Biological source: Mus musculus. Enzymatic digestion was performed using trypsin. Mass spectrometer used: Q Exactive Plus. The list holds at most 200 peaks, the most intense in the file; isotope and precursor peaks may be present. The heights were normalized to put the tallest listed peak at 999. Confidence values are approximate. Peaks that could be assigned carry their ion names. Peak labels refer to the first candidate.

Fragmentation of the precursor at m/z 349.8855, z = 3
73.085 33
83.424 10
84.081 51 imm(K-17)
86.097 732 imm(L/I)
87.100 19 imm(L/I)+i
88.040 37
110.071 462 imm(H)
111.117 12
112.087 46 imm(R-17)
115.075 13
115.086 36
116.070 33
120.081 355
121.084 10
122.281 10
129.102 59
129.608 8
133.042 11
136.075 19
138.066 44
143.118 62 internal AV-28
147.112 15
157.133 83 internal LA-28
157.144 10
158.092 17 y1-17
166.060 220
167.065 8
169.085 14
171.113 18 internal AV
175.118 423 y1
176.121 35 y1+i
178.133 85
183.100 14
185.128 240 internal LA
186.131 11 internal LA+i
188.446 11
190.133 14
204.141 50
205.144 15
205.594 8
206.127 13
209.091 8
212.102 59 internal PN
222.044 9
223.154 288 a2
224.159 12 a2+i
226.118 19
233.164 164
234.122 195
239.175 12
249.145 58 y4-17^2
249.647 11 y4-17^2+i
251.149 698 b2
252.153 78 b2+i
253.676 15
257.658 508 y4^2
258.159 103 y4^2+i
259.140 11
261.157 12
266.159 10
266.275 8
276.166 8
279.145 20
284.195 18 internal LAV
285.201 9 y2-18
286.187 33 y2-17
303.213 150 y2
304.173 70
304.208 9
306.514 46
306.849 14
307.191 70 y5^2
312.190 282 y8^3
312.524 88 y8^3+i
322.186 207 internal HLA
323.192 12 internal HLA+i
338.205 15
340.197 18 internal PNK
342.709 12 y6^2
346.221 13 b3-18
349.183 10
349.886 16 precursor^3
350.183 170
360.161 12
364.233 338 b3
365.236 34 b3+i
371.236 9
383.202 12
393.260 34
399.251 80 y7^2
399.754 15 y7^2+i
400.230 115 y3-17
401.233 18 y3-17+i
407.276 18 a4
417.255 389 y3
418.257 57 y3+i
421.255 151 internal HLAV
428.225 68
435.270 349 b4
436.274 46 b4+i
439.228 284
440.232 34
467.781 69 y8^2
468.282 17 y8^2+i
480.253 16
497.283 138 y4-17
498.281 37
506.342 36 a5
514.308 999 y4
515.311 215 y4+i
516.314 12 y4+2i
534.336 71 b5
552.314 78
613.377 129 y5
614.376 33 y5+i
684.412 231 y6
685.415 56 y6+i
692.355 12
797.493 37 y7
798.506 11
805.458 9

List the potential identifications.
LHLAVPNKR
Chance of being right: 99%